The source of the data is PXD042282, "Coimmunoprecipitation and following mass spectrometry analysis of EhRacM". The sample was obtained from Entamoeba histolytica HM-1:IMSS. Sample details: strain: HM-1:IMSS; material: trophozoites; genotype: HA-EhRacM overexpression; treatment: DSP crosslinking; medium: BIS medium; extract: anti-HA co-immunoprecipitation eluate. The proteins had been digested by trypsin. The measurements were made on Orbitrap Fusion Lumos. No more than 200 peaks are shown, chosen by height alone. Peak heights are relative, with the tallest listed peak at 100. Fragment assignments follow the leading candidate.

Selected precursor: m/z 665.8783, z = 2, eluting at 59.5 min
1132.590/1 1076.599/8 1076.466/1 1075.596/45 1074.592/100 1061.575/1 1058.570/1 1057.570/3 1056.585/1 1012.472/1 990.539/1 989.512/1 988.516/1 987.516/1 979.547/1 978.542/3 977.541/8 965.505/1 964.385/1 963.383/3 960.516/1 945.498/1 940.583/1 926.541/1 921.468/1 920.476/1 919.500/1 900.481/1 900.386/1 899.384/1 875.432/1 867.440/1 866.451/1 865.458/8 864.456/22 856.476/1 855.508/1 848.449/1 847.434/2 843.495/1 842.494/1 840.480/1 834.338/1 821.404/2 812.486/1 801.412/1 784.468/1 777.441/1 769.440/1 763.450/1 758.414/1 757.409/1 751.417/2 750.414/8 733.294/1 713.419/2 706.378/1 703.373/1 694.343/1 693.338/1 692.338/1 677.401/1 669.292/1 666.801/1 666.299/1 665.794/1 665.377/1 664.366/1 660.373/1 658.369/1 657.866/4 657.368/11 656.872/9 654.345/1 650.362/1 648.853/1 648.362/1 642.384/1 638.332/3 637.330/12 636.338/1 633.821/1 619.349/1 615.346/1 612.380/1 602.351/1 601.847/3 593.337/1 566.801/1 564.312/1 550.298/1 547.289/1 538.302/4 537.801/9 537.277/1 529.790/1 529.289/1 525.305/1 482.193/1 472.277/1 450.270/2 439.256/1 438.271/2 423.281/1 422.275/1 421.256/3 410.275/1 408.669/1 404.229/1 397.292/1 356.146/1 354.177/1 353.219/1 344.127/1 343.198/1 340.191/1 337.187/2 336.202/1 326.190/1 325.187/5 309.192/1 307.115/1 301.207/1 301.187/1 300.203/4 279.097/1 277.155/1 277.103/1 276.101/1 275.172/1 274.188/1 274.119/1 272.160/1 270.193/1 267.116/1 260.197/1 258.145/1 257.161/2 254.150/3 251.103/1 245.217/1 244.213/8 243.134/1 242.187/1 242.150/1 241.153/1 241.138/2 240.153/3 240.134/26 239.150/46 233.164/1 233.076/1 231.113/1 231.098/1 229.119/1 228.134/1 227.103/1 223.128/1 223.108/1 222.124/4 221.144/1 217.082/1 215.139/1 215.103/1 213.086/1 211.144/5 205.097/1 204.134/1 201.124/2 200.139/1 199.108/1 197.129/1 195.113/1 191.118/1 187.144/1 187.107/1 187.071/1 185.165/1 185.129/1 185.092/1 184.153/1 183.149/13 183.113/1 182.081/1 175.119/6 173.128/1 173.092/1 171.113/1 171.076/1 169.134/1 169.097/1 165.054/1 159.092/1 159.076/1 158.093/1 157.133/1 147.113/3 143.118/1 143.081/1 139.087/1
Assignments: 175.119: y1; 274.188: y2; 421.256: y3; 550.298: y4; 637.330: y5; 750.414: y6; 864.456: y7; 977.541: y8; 1074.592: y9; 537.801: y9^2+; 601.847: y10^2+; 257.161: b2; 1057.570: b9; 529.289: b9^2+; 158.093: y1-NH3; 404.229: y3-NH3; 847.434: y7-NH3; 960.516: y8-NH3; 1056.585: y9-H2O; 593.337: y10-NH3^2+; 239.150: b2-H2O; 240.134: b2-NH3; 336.202: b3-H2O; 337.187: b3-NH3; 450.270: b4-NH3; 564.312: b5-NH3; 677.401: b6-NH3; 763.450: b7-H2O; 656.872: parent-H2O^2+; 657.368: parent-NH3^2+; 173.128: LS-CO internal; 183.113: LS-H2O internal; 183.149: PI-CO internal; 200.139: IN-CO internal; 201.124: LS internal; 211.144: PI internal; 217.082: SE internal; 228.134: IN internal; 325.187: PIN internal; 438.271: PINL internal; 525.305: PINLS internal; 654.345: PINLSE internal; 184.153: PI-CO internal 13C; 240.153: b2-H2O 13C; 241.138: b2-NH3 13C; 326.190: PIN internal 13C; 529.790: b9^2+ 13C; 538.302: y9^2+ 13C; 602.351: y10^2+ 13C; 638.332: y5 13C; 657.866: parent-NH3^2+ 13C; 658.369: parent-NH3^2+ 13C2; 751.417: y6 13C; 865.458: y7 13C; 978.542: y8 13C; 979.547: y8 13C2; 1058.570: b9 13C; 1075.596: y9 13C; 1076.599: y9 13C2
Best candidate: QKPINLSEFVR
Confidence: 99%
Molecular formula: C60H99N17O17
Monoisotopic mass: 1329.7405 Da
Bond coverage: 10 of 10
Protein match: F-box domain containing membrane protein, putative (EHI_096400, C4LWF3)
Position in protein: 269-279
Species: Entamoeba histolytica